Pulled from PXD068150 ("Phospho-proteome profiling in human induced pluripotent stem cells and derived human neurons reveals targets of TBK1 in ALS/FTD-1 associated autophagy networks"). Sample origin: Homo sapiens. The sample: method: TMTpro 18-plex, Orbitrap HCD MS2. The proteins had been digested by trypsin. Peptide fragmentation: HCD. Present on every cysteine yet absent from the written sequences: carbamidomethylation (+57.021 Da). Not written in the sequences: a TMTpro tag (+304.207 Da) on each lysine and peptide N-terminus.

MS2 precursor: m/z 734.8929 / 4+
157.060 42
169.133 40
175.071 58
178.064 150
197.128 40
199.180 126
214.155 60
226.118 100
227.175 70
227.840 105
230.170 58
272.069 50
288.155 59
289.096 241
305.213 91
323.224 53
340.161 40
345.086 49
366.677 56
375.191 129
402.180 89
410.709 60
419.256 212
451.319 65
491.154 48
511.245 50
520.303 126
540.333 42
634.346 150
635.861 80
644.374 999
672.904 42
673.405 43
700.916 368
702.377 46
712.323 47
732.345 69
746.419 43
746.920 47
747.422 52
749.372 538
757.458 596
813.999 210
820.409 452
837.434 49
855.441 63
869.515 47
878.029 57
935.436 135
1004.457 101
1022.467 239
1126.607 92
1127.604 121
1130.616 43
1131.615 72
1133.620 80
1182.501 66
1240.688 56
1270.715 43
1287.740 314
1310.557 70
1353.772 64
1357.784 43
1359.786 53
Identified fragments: 451.319 y1 +K, 1287.740 y8, 644.374 y8 2+, 700.916 y9 2+ +I, 757.458 y10 2+ +I, 813.999 y11 2+ +I, 878.029 y12 2+ +Q, 419.256 b1 +N, 520.303 b2 +T, 634.346 b3 +N, 749.372 b4 +D, 820.409 b5 +A, 935.436 b6 +N[Deamidated], 1022.467 b7 +S, 1182.501 b8 +C, 1310.557 b9 +Q, 1270.715 y8-NH3, 635.861 y8-NH3 2+, 869.515 y12-NH3 2+, 732.345 b4-NH3, 1004.457 b7-H2O, 199.180 internal II-CO, 226.118 internal PQ, 227.175 internal II, 289.096 internal CQ, 340.161 internal PQN, 402.180 internal CQI, 491.154 internal N[Deamidated]SCQ, 305.213 cleaved tag
Possible identities:
1. NTNDAN[Deamidated]SCQIIIPQNQVNRK (high)
Molecular formula: C110[13C]14H208N34[15N]4O41S; Theoretical neutral mass: 2935.5431 Da; Mass error: -0.2 ppm; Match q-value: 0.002; Precursor neutral mass: 2935.542 Da; Order not shown by the fragments: P13-R19